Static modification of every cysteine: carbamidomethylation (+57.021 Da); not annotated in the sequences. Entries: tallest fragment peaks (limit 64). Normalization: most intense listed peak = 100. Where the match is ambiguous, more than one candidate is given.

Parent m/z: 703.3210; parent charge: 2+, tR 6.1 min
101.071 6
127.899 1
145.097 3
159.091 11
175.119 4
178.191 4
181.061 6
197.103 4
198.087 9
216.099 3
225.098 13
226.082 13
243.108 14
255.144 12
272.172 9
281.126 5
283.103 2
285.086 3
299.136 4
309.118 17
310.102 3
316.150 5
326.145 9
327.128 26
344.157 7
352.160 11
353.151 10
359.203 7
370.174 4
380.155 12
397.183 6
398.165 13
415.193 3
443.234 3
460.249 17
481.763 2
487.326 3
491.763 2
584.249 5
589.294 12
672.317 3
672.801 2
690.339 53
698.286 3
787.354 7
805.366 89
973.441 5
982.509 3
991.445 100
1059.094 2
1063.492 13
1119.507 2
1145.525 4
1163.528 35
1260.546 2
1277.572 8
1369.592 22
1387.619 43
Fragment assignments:
m/z 175.119: y1 +R
m/z 272.172: y2 +P
m/z 359.203: y3 +S
m/z 460.249: y4 +T
m/z 589.294: y5 +E
m/z 690.339: y6 +T
m/z 805.366: y7 +D
m/z 991.445: y8 +W
m/z 1163.528: y10 +TA
m/z 1277.572: y11 +N
m/z 243.108: b2 +QN
m/z 344.157: b3 +T
m/z 415.193: b4 +A
m/z 255.144: y2-NH3
m/z 787.354: y7-H2O
m/z 973.441: y8-H2O
m/z 1145.525: y10-H2O
m/z 1260.546: y11-NH3
m/z 225.098: b2-H2O
m/z 226.082: b2-NH3
m/z 326.145: b3-H2O
m/z 327.128: b3-NH3
m/z 397.183: b4-H2O
m/z 398.165: b4-NH3
m/z 584.249: b5-NH3
m/z 698.286: b6-H2O
m/z 101.071: a1
m/z 198.087: int. NT-H2O
m/z 216.099: int. NT
m/z 159.091: immonium W
Assignment: QNTAWDTETSPR
Probability: 99%
Other possibilities: none close
Calculated monoisotopic mass: 1404.6270 Da; Bond coverage: 11 of 11; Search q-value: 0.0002; Precursor neutral mass: 1404.627 Da; Stretches of unproven order: none

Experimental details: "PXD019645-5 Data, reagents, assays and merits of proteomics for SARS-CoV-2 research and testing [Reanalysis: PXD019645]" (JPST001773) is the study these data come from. Enzyme: trypsin. Run on Orbitrap Fusion Lumos.